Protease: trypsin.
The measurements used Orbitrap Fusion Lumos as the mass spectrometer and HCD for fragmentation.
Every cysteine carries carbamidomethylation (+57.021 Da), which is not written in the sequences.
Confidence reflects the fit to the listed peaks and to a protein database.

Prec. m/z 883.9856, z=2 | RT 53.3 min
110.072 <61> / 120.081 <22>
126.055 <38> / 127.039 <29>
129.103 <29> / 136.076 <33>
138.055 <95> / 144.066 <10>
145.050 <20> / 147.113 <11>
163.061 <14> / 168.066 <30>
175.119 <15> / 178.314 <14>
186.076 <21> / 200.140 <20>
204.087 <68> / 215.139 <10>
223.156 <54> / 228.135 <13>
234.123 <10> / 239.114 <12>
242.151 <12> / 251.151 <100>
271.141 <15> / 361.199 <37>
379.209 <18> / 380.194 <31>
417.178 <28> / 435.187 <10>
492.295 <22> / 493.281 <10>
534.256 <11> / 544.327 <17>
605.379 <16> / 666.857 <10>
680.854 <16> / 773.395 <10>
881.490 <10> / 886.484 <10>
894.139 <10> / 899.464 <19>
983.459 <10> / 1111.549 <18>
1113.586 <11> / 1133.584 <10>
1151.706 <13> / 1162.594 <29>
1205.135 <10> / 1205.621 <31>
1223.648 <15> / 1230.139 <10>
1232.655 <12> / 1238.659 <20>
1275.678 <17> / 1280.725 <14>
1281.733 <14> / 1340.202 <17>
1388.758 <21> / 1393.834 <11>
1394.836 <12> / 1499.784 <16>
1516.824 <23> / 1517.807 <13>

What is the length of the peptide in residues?
14 residues.

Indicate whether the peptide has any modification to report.
No, there is none to report.

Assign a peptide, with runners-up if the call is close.
HLQLIFEINDHFLK [99%]

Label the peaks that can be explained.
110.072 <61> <imm. H> / 120.081 <22> <imm. F>
126.055 <38> <unassigned> / 127.039 <29> <unassigned>
129.103 <29> <y1-H2O+> / 136.076 <33> <unassigned>
138.055 <95> <unassigned> / 144.066 <10> <unassigned>
145.050 <20> <unassigned> / 147.113 <11> <y1+>
163.061 <14> <unassigned> / 168.066 <30> <unassigned>
175.119 <15> <unassigned> / 178.314 <14> <unassigned>
186.076 <21> <unassigned> / 200.140 <20> <int. IN-CO>
204.087 <68> <unassigned> / 215.139 <10> <unassigned>
223.156 <54> <a2+> / 228.135 <13> <int. IN>
234.123 <10> <unassigned> / 239.114 <12> <unassigned>
242.151 <12> <int. LQ> / 251.151 <100> <b2+>
271.141 <15> <unassigned> / 361.199 <37> <b3-H2O+>
379.209 <18> <b3+> / 380.194 <31> <unassigned>
417.178 <28> <unassigned> / 435.187 <10> <unassigned>
492.295 <22> <b4+> / 493.281 <10> <unassigned>
534.256 <11> <unassigned> / 544.327 <17> <y4+>
605.379 <16> <b5+> / 666.857 <10> <unassigned>
680.854 <16> <b11++> / 773.395 <10> <y6+>
881.490 <10> <b7+> / 886.484 <10> <y7+>
894.139 <10> <unassigned> / 899.464 <19> <unassigned>
983.459 <10> <unassigned> / 1111.549 <18> <unassigned>
1113.586 <11> <unassigned> / 1133.584 <10> <unassigned>
1151.706 <13> <unassigned> / 1162.594 <29> <y9+>
1205.135 <10> <unassigned> / 1205.621 <31> <unassigned>
1223.648 <15> <b10+> / 1230.139 <10> <unassigned>
1232.655 <12> <unassigned> / 1238.659 <20> <unassigned>
1275.678 <17> <y10+> / 1280.725 <14> <unassigned>
1281.733 <14> <unassigned> / 1340.202 <17> <unassigned>
1388.758 <21> <y11+> / 1393.834 <11> <unassigned>
1394.836 <12> <unassigned> / 1499.784 <16> <y12-NH3+>
1516.824 <23> <y12+> / 1517.807 <13> <unassigned>

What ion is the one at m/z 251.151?
Peak m/z 251.151 -> b2+: the first 2 residues (HL), charge 1+.

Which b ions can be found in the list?
b2, b3, b4, b5, b7, b10 and b11.

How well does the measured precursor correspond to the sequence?
Since the calculated m/z is 883.9830, the error works out to +2.9 ppm.

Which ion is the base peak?
For m/z 251.151, the assignment is b2+: the first 2 residues (HL), charge 1+.